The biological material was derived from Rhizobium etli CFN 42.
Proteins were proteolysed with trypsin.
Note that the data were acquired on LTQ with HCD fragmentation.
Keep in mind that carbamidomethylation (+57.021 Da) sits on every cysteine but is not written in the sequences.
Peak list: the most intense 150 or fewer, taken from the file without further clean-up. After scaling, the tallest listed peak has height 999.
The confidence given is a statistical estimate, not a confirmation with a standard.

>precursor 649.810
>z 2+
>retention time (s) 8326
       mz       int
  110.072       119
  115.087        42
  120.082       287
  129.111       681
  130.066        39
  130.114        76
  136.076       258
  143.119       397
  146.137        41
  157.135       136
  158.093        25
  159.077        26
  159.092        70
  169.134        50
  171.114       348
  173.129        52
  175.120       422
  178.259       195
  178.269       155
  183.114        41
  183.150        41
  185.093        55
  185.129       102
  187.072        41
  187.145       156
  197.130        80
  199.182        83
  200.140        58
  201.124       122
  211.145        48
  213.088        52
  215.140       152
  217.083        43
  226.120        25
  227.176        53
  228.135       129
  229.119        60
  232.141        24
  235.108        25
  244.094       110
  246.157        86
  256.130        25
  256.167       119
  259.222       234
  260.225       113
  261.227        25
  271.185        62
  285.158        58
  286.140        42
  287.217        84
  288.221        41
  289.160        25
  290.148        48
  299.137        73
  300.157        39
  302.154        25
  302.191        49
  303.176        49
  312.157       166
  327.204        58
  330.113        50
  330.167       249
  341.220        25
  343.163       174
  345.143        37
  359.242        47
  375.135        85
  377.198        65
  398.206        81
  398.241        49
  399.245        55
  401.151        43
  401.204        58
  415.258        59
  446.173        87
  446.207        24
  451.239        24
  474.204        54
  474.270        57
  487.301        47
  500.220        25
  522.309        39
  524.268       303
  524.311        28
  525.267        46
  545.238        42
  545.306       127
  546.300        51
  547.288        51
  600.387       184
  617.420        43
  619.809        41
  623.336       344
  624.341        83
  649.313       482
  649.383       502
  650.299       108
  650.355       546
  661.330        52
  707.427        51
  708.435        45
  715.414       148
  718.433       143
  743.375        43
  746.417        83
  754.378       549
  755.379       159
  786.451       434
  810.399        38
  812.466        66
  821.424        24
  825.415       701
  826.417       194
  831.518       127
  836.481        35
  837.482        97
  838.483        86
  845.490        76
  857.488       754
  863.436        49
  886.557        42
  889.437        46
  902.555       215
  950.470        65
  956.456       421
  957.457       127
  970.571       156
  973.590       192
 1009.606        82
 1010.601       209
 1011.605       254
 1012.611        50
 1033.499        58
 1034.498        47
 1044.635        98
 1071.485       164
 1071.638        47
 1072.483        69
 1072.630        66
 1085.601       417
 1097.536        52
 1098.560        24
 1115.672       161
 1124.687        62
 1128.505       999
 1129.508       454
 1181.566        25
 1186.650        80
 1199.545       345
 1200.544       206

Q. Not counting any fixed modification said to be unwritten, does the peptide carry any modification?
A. Negative.

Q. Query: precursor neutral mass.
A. M = (m/z − 1.00728) × 2 = 1297.605 Da.

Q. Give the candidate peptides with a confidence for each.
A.
1. VAGDMAMVFMAR, probability 99%

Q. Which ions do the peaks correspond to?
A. 120.08 (immonium F), 143.12 (a2), 158.09 (y1-NH3), 171.11 (b2), 175.12 (y1), 200.14 (a3), 228.14 (b3), 244.09 (int AGD), 246.16 (y2), 302.15 (int AMV), 343.16 (b4), 375.14 (int AGDM), 377.20 (y3), 446.21 (a5), 474.20 (b5), 524.27 (y4), 525.27 (y4 iso1), 545.24 (b6), 623.34 (y5), 624.34 (y5 iso1), 754.38 (y6), 755.38 (y6 iso1), 825.42 (y7), 826.42 (y7 iso1), 956.46 (y8), 957.46 (y8 iso1), 1071.49 (y9), 1072.48 (y9 iso1), 1128.51 (y10), 1129.51 (y10 iso1), 1199.55 (y11), 1200.54 (y11 iso1)
Looks chimeric with: LTDIAADIQALR [z=2] - 215.14 (b2), 330.17 (b3), 359.24 (y3), 487.30 (y4), 600.39 (y5), 715.41 (y6), 786.45 (y7), 857.49 (y8), 970.57 (y9), 1085.60 (y10), 1186.65 (y11)